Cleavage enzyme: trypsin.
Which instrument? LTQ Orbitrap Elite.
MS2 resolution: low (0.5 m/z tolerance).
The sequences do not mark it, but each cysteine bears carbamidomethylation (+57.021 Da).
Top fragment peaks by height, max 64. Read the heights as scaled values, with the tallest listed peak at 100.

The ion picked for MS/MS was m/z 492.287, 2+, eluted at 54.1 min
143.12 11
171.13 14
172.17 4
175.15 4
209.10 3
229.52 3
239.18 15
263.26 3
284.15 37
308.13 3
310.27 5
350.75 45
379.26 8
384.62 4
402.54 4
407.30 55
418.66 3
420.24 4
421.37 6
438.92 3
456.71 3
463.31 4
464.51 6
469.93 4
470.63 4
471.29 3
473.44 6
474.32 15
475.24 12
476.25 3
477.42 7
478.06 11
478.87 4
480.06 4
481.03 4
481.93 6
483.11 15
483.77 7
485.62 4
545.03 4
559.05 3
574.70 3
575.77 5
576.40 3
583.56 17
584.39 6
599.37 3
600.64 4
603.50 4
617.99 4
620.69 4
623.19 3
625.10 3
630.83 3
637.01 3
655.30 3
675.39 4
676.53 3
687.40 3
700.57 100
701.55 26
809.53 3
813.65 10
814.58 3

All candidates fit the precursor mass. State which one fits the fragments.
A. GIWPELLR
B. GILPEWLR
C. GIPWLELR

GILPEWLR, choice B. b and y ions matched to peaks: 7 for A, 11 for B and 6 for C.

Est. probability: 99%
Annotated peaks: 143.12 a2; 171.13 b2; 175.15 y1; 284.15 b3; 350.75 y5(2+); 407.30 y6(2+); 474.32 y3; 483.11 p-H2O(2+); 603.50 y4; 700.57 y5; 701.55 y5 isotope; 809.53 b7; 813.65 y6; 814.58 y6 isotope